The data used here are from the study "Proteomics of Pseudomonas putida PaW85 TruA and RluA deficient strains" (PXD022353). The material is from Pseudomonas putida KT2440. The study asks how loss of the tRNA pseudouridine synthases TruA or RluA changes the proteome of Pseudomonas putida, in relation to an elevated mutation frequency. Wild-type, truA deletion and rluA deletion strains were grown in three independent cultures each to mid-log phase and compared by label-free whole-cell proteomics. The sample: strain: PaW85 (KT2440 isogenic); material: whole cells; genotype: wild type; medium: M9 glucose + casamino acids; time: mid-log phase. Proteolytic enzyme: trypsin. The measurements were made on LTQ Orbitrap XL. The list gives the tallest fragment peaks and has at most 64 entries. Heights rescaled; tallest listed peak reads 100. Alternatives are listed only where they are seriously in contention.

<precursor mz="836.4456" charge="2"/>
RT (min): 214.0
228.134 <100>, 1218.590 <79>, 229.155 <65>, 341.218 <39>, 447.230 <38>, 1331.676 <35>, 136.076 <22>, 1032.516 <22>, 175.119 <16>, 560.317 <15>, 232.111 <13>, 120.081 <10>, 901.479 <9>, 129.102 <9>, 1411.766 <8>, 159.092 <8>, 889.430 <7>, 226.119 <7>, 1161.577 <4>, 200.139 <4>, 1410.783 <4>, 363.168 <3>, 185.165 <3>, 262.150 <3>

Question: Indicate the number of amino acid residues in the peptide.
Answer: 15 residues long.

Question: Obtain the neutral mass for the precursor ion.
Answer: Applying (m/z − 1.00728) × 2 yields 1670.877 Da.

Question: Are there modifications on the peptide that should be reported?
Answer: Yes, it bears deamidation on Q6.

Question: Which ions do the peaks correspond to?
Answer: 175.119 y1 +R, 262.150 y2 +S, 447.230 y4 +GQ, 560.317 y5 +I, 901.479 y8 +NQV, 1032.516 y9 +M, 1161.577 y10 +Q[Deamidated], 1218.590 y11 +G, 1331.676 y12 +L, 228.134 b2 +LN, 341.218 b3 +I, 200.139 a2

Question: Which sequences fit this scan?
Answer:
  LNILGQ[Deamidated]MNQVIGQSR (confidence 0.99)